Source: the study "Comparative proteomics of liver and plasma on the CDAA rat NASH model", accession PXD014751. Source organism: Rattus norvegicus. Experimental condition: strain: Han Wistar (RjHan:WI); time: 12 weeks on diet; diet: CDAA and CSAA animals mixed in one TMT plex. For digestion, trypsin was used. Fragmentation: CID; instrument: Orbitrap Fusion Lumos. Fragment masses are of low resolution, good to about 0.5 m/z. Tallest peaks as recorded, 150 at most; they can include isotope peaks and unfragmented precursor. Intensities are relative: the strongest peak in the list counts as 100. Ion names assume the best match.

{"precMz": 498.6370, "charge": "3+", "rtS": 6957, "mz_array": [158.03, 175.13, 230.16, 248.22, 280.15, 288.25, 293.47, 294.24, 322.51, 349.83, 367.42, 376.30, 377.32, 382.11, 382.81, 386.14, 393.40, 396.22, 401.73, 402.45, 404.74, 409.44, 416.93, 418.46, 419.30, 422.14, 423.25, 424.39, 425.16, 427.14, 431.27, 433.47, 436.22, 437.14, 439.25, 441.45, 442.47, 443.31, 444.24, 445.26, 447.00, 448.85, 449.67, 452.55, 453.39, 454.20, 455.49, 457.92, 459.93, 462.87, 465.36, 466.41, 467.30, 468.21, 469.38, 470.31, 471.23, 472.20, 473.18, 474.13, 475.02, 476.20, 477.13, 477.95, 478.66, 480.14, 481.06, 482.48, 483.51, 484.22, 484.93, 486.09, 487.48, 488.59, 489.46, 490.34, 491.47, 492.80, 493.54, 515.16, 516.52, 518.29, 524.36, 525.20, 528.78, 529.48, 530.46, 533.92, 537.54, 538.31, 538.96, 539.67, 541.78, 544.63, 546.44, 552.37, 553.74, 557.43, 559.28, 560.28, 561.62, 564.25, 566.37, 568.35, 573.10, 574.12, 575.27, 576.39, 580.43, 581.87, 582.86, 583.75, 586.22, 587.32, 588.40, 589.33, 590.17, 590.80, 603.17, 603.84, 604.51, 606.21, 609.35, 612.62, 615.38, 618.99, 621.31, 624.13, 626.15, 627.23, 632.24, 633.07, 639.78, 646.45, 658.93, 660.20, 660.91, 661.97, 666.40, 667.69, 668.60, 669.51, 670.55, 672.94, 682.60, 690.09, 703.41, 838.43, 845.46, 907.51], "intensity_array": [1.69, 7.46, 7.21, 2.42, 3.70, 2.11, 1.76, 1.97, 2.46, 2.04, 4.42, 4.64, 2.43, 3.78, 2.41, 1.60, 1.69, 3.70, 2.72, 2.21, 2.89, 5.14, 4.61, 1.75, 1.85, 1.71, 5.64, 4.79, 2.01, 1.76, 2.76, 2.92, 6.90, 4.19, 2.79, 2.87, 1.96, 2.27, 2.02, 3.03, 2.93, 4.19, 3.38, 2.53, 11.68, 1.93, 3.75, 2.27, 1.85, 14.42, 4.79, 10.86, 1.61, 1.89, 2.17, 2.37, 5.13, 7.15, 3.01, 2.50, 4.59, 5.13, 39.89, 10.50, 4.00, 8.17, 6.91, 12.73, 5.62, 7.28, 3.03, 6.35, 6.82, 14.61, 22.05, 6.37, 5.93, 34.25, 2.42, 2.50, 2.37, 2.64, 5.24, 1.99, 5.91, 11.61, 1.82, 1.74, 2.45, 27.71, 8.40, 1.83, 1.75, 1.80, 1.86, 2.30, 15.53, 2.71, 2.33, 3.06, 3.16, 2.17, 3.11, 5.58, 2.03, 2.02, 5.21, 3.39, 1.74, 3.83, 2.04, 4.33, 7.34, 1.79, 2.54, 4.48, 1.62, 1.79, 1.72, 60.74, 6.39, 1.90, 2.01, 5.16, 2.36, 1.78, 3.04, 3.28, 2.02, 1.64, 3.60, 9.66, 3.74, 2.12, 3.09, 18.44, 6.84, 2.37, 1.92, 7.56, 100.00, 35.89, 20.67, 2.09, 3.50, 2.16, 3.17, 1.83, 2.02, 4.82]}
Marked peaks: 175.13 y1, 288.25 y2, 518.29 y4, 589.33 y5, 703.41 y6, 907.51 y8, 453.39 b4++, 488.59 b5++, 538.31 b6++, 603.84 b7++, 660.20 b8++, 529.48 b6-H2O++, 492.80 p-H2O+++, 590.17 y5 isotope
Proposed peptide: (tmt)-K(tmt)GFNAVMIR
Confidence: secure
Other candidates: none close
Modifications: a TMT 6/10/11-plex tag on the N-terminus and a TMT 6/10/11-plex tag on K1
Calculated monoisotopic mass: 1492.8954 Da
Error: -4.2 ppm
Cleavages seen: 7 of 8
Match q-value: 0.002
From protein: Mitochondrial carnitine/acylcarnitine carrier protein (Slc25a20, P97521)
Location: 267-275
Protein's organism: Rattus norvegicus
Precursor neutral mass: 1492.889 Da